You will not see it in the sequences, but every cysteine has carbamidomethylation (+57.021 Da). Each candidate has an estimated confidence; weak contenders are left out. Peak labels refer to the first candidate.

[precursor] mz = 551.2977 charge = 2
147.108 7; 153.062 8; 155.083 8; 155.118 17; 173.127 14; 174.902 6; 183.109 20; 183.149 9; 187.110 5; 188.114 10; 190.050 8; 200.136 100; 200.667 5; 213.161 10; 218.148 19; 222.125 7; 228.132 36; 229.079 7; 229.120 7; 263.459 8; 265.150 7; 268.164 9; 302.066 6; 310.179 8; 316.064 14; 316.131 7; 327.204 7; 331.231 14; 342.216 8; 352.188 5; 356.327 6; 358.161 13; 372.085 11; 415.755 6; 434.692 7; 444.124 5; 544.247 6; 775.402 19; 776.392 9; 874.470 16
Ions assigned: y2 +AK = 218.148, y3 +L = 331.231, y6 +EEW = 775.402, y7 +V = 874.470, b2 +NL = 228.132, b3 +V = 327.204, b3-NH3 = 310.179, a2 = 200.136, internal LV = 213.161, internal VE = 229.120, internal EW = 316.131, internal VEE = 358.161
Best hit: NLVEEWLAK, strong, 95%
Chemical formula: C51H80N12O15
Monoisotopic mass: 1100.5866 Da
Error: -5.2 ppm
Intensity explained: 51%

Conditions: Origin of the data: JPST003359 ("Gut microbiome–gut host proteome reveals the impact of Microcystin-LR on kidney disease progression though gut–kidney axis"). The digesting enzyme was trypsin.